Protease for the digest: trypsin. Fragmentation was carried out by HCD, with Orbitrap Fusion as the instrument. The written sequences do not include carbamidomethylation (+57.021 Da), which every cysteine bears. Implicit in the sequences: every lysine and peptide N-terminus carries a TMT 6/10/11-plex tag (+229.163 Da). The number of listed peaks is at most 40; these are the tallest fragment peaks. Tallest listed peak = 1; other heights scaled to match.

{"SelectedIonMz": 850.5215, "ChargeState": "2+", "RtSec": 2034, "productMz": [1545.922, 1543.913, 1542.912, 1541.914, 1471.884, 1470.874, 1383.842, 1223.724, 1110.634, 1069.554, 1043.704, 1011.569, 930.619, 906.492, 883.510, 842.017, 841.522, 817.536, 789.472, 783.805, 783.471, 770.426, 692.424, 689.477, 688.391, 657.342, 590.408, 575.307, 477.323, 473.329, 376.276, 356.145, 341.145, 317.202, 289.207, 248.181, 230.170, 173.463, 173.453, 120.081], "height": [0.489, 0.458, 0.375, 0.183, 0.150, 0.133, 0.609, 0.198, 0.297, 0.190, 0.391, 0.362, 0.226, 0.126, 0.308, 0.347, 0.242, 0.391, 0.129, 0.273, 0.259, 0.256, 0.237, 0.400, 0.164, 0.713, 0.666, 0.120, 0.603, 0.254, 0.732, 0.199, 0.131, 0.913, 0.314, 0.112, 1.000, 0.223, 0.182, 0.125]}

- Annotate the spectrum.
  m/z 376.28: y1
m/z 477.32: y2
m/z 590.41: y3
m/z 689.48: y4
m/z 817.54: y5
m/z 930.62: y6
m/z 1043.70: y7
m/z 1383.84: y11
m/z 692.42: y11^2
m/z 317.20: b1
m/z 657.34: b5
m/z 770.43: b6
m/z 883.51: b7
m/z 1011.57: b8
m/z 1110.63: b9
m/z 1223.72: b10
m/z 289.21: a1
m/z 841.52: precursor-H2O^2
m/z 842.02: precursor-NH3^2
m/z 341.15: int. PGAD
m/z 230.17: whole tag

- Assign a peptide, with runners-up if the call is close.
  SPGADLLQVLTK
P(correct): 0.99

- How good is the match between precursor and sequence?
  The expected m/z is 850.5216, making the error -0.1 ppm.